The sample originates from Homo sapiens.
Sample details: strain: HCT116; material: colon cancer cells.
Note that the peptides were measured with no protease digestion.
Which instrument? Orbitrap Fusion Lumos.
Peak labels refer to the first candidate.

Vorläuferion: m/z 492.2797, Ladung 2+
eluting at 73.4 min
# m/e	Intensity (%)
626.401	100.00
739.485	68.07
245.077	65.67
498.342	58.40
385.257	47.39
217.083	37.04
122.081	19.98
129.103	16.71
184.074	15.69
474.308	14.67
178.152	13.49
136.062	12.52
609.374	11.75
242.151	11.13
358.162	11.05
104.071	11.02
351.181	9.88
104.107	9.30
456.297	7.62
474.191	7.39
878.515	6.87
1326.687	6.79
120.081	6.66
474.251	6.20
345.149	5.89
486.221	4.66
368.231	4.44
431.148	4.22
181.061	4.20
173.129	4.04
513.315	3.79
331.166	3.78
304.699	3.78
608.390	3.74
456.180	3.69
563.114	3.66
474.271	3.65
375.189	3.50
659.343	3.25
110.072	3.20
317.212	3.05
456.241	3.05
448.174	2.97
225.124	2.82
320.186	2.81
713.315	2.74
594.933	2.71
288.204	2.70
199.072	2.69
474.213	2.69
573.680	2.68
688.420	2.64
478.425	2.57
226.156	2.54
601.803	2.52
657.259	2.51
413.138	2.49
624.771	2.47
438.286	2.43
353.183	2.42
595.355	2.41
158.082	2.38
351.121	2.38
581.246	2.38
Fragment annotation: y2 at 288.204 | y3 at 385.257 | y4 at 498.342 | y5 at 626.401 | y6 at 739.485 | b2 at 245.077 | b3 at 358.162 | b4 at 486.221 | y3-NH3 at 368.231 | y5-NH3 at 609.374 | a2 at 217.083 | LQ internal at 242.151
Best hit: DELQLPRL
Confidence: near certain, 99%
Other candidates: none found
Formula: C43H74N12O14
Calculated monoisotopic mass: 982.5447 Da
Order taken from the database: D1-E2, R7-L8